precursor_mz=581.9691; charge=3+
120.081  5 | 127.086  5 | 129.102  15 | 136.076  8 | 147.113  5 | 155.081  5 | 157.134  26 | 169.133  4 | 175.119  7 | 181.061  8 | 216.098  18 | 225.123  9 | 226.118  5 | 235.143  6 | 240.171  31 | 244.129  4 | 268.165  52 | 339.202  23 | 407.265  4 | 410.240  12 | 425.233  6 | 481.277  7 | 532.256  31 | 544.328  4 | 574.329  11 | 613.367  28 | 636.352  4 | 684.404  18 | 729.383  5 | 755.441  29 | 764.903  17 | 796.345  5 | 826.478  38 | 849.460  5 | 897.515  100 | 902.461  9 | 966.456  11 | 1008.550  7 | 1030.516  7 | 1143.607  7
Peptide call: SQAADKLEEEVHFLK, probability 0.90
Modifications: none; Molecular formula: C77H122N20O26; Error: +0.9 ppm; Intensity explained: 15%; Cleavages seen: 8 of 14; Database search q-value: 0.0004; Precursor neutral mass: 1742.885 Da; Cleavage: one end was not made by the enzyme; Residues the ladder does not order: S1-Q2, A4-D5, E8-V11, F13-L14
Identified fragments:
imm F: 120.081
y1-H2O: 129.102
y1: 147.113
b2: 216.098
y3: 407.265
y4: 544.328
y10²⁺: 636.352
y12²⁺: 729.383
y13²⁺: 764.903
y8: 1030.516
y9: 1143.607

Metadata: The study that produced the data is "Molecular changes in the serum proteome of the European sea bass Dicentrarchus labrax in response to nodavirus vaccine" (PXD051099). Sample from Dicentrarchus labrax. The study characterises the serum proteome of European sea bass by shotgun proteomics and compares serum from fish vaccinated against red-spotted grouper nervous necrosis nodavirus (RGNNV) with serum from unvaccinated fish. Serum proteins run briefly into SDS-PAGE, excised as a single band, trypsin digested; peptides separated by reverse-phase nanoLC (Vanquish Neo) and analysed label-free on an Orbitrap Exploris 480. Recorded for this sample: material: blood serum. Digested with trypsin. Source instrument: Orbitrap Exploris 480.